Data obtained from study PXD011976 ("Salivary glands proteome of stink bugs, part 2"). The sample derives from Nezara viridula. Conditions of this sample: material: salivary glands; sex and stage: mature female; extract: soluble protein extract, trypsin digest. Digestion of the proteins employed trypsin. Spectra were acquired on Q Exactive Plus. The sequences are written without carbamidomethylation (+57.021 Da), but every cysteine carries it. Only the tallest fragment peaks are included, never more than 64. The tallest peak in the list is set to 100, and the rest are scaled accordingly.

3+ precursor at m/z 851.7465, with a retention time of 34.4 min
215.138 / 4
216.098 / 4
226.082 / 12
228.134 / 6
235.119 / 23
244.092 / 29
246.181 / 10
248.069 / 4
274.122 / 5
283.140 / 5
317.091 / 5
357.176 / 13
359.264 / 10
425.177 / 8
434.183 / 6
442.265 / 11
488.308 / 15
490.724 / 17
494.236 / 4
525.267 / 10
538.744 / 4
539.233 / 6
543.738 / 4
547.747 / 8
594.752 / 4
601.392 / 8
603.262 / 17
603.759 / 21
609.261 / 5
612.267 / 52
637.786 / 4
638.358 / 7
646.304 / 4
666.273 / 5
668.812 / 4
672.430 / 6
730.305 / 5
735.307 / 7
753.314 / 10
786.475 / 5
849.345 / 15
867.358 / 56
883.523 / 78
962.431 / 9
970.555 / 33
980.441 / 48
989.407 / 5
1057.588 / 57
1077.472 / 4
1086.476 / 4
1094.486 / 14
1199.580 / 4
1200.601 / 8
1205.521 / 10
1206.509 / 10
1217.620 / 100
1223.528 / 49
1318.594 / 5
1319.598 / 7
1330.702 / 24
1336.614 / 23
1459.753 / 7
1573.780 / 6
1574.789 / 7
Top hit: HPSATDGSNINEICSSPNALEIVK, probability 0.99
Modifications: only the fixed ones
Theoretical neutral mass: 2552.2177 Da
Mass error: -0.0 ppm
Intensity explained: 94%
Cleavages seen: 18 of 23
Taxon: Nezara viridula
Precursor neutral mass: 2552.218 Da
Explained peaks:
* 216.098 = NE-CO internal
* 226.082 = NE-H2O internal
* 228.134 = NI internal
* 235.119 = b2
* 244.092 = NE internal
* 246.181 = y2
* 248.069 = CS internal
* 274.122 = IC internal
* 283.140 = PNA internal
* 357.176 = INE internal
* 359.264 = y3
* 425.177 = b9-H2O++
* 434.183 = b9++
* 442.265 = y8++
* 488.308 = y4
* 490.724 = b10++
* 494.236 = b5
* 525.267 = PNALE internal
* 538.744 = b11-H2O++
* 539.233 = b11-NH3++
* 547.747 = b11++
* 601.392 = y5
* 603.262 = b12-H2O++
* 603.759 = b12-NH3++
* 609.261 = b6
* 612.267 = b12++
* 668.812 = b13++
* 672.430 = y6
* 735.307 = b8-H2O
* 753.314 = b8
* 786.475 = y7
* 849.345 = b9-H2O
* 867.358 = b9
* 883.523 = y8
* 962.431 = b10-H2O
* 970.555 = y9
* 980.441 = b10
* 1057.588 = y10
* 1094.486 = b11
* 1199.580 = y23-H2O++
* 1200.601 = y11-NH3
* 1205.521 = b12-H2O
* 1206.509 = b12-NH3
* 1217.620 = y11
* 1223.528 = b12
* 1318.594 = b13-H2O
* 1319.598 = b13-H2O isotope
* 1330.702 = y12
* 1336.614 = b13
* 1459.753 = y13
* 1573.780 = y14
* 1574.789 = y14 isotope